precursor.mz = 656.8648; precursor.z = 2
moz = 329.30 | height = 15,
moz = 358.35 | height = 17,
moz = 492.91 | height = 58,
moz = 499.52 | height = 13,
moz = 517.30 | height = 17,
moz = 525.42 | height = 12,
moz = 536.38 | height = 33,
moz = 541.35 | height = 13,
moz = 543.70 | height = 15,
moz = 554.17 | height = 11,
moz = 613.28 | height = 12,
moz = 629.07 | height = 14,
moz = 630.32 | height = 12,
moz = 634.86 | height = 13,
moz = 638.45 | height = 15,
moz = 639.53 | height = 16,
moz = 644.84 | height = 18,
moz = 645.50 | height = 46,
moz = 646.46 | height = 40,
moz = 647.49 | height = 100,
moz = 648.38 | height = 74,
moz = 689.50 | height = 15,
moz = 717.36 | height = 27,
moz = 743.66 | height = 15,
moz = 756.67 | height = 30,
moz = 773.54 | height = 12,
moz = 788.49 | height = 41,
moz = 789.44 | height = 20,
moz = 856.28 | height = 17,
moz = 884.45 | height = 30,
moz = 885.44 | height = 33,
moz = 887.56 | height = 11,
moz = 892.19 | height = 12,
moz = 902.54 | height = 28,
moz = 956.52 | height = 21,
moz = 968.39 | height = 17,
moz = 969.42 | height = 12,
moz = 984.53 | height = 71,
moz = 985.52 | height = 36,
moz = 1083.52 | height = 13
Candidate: AGLSPVASIDNLR
Estimated confidence: very strong, 99%
Close rivals: none
Theoretical neutral mass: 1311.7147 Da
Error: +0.3 ppm
Cleavages seen: 6 of 12
Precursor neutral mass: 1311.715 Da
Order not shown by the fragments: A1-L3, S8-I9, D10-R13
Fragment ions: 517.30 (y4); 717.36 (y6 +SI); 788.49 (y7 +A); 887.56 (y8 +V); 984.53 (y9 +P); 492.91 (y9^2); 536.38 (y10^2 +S); 329.30 (b4); 525.42 (b6 +PV); 647.49 (p-H2O^2); 789.44 (y7 iso1); 985.52 (y9 iso1)

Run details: Species in the dataset: Bathymodiolus thermophilus and Bathymodiolus azoricus. Sample conditions: material: gill tissue. Digestion of the proteins employed trypsin. Fragment tolerance: 0.5 m/z.